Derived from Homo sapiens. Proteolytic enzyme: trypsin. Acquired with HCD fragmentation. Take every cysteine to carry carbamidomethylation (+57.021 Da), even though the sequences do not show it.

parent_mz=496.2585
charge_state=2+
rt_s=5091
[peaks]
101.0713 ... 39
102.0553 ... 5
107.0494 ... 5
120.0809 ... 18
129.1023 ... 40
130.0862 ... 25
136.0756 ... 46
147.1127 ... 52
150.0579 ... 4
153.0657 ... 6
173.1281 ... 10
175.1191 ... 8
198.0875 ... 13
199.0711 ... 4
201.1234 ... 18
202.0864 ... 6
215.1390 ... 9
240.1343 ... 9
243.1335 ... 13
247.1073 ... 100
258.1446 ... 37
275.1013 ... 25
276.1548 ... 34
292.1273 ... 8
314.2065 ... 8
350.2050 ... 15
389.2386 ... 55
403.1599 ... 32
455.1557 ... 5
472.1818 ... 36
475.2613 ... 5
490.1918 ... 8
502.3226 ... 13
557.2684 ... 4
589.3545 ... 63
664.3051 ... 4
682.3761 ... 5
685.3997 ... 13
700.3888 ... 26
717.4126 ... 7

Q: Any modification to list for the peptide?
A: Yes. Mods: cyclisation to pyroglutamate on the N-terminus.

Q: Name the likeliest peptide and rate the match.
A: {"[Gln->pyro-Glu]-QYQSILEK": "99%"}

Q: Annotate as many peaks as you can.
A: 101.0713 imm Q; 102.0553 imm E; 129.1023 y1-H2O; 130.0862 y1-NH3; 136.0756 imm Y; 147.1127 y1; 173.1281 int. SI-CO; 201.1234 int. SI; 215.1390 int. LE-CO; 243.1335 int. LE; 247.1073 a2; 258.1446 y2-H2O; 275.1013 b2; 276.1548 y2; 292.1273 int. YQ; 314.2065 int. SIL; 350.2050 y6-H2O^2; 389.2386 y3; 403.1599 b3; 472.1818 b4-H2O; 490.1918 b4; 502.3226 y4; 589.3545 y5; 700.3888 y6-NH3; 717.4126 y6

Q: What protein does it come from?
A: Polyamine-modulated factor 1-binding protein 1 (PMFBP1, Q8TBY8), residues 113 to 120.

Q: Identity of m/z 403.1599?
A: mz=403.1599; ion=b3; description=the first 3 residues (QYQ), charge 1+

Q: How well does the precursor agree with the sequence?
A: A theoretical m/z of 496.2584 puts the error at +0.2 ppm.